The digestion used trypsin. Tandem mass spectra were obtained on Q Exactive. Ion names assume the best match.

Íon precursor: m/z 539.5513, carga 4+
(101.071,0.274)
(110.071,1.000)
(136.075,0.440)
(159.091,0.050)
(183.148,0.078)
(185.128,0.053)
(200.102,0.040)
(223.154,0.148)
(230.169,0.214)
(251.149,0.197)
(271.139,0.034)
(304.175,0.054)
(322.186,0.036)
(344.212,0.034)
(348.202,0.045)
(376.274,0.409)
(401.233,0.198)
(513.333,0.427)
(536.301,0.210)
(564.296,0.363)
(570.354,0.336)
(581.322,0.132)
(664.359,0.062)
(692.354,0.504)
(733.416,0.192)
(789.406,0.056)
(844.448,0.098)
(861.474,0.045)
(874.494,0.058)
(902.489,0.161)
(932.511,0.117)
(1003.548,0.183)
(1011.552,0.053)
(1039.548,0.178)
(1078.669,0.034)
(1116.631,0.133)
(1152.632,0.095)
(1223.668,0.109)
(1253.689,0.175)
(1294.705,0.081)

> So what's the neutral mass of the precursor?
2154.176 Da, calculated as (m/z − 1.00728) × 4.

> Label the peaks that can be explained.
376.274 = y(1) +K(+229.16) | 513.333 = y(2) +H | 570.354 = y(3) +G | 733.416 = y(4) +Y | 861.474 = y(5) +Q | 932.511 = y(6) +A | 1003.548 = y(7) +A | 1116.631 = y(8) +L | 1253.689 = y(9) +H | 344.212 = b(1) +(+229.16)-N | 401.233 = b(2) +G | 564.296 = b(3) +Y | 692.354 = b(4) +Q | 789.406 = b(5) +P | 902.489 = b(6) +L | 1039.548 = b(7) +H | 1152.632 = b(8) +L | 1223.668 = b(9) +A | 1294.705 = b(10) +A | 844.448 = y(5)-NH3 | 536.301 = a(3) | 664.359 = a(4) | 874.494 = a(6) | 1011.552 = a(7) | 185.128 = int LA | 200.102 = int AQ | 223.154 = int LH-CO | 251.149 = int LH | 271.139 = int AAQ | 322.186 = int HLA | 348.202 = int PLH | 101.071 = imm(Q) | 110.071 = imm(H) | 136.075 = imm(Y) | 230.169 = whole tag

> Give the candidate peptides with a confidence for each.
(+229.16)-NGYQPLHLAAQYGHK(+229.16)
ID confidence: 0.99

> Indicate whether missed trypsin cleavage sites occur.
There are none.

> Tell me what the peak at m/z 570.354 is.
m/z 570.354 = y(3); the last 3 residues (GHK), charge 1+.